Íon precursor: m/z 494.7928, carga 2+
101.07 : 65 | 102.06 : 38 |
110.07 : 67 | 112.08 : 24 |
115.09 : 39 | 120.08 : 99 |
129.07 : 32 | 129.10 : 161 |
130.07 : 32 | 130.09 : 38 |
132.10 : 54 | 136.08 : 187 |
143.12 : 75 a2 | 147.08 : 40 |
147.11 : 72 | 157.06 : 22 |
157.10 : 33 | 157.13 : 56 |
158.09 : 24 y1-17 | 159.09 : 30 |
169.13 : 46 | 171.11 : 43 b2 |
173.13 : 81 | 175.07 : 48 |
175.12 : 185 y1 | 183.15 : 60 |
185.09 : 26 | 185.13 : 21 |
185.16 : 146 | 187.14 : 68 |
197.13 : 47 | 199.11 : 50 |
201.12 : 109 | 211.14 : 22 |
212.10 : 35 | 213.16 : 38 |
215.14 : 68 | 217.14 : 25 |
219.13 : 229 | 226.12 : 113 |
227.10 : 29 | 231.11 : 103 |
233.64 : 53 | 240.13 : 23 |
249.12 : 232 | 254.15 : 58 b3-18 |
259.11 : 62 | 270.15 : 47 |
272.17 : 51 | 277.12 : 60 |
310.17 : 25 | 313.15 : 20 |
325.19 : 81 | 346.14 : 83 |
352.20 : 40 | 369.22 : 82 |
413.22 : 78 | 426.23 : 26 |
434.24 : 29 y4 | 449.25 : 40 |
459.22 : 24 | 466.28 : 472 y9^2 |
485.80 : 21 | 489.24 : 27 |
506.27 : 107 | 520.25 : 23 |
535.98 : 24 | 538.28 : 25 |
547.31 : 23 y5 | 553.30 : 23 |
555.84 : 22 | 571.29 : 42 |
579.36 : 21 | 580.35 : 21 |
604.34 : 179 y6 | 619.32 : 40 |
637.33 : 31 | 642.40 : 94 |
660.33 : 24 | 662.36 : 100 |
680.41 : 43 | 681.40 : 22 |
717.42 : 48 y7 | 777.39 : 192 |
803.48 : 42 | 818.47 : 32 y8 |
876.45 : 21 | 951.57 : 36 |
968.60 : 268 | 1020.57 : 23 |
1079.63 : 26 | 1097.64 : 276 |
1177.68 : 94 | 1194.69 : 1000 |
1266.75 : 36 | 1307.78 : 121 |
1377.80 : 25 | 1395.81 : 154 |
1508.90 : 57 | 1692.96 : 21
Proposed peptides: {"GLTLGLTSAR": 0.99}
PTMs: none
Theoretical neutral mass: 987.5713 Da
Cleavages seen: 7 of 9
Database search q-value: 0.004

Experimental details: Cleaved with trypsin. Where isotope peaks gave a fragment's charge, it was converted to its singly charged m/z.